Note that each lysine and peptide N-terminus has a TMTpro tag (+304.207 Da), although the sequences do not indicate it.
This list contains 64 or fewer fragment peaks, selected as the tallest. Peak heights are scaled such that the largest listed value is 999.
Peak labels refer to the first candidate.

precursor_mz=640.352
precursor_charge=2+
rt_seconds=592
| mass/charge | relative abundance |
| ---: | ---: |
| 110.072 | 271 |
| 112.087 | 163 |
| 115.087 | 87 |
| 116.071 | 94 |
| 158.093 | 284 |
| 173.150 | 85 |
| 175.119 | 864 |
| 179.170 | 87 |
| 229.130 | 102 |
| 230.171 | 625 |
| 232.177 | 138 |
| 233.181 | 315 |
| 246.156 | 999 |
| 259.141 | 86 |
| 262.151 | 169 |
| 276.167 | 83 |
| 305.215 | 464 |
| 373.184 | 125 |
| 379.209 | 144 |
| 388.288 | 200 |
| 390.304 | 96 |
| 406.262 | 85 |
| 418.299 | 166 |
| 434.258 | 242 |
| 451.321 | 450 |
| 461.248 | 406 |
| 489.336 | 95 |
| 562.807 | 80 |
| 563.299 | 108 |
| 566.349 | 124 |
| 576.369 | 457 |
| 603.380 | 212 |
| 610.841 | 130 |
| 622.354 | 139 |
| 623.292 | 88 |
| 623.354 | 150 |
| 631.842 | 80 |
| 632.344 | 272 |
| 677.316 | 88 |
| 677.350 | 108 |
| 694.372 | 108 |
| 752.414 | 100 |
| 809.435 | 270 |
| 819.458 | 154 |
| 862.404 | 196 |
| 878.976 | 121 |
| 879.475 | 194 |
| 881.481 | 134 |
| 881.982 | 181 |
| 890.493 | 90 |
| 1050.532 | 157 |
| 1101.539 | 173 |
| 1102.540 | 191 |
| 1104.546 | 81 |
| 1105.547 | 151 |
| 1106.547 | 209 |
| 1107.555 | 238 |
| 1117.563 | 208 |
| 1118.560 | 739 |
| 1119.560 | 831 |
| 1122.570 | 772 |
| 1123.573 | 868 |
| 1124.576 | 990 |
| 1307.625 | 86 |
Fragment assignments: imm R-NH3 = 112.09; y1-NH3 = 158.09; y1 = 175.12; y2-NH3 = 259.14; y2 = 276.17; tag ion = 305.22; y3-NH3 = 373.18; a1 = 390.30; b1 = 418.30; y4 = 461.25; b2 = 489.34; b3 = 603.38; prec-NH3++ = 631.84; y6 = 677.32; b5 = 819.46; y8 = 862.40; b6 = 890.49
Call: LANSEANTR [99%]
Formula: C46[13C]7H91N15[15N]2O19
Intensity explained: 23%
Protein: Pleckstrin homology domain-containing family F member 2 (Plekhf2, Q91WB4)
Protein positions: 5-13
Taxon: Mus musculus
Neutral mass: 1278.689 Da
Stretches of unproven order: S4-E5

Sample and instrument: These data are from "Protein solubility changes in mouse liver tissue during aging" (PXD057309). The specimen is from Mus musculus. Sample conditions: run type: fraction series; material: liver; fraction: 22. The protease here was trypsin. MS2 spectra: HCD, acquired on Orbitrap Exploris 480.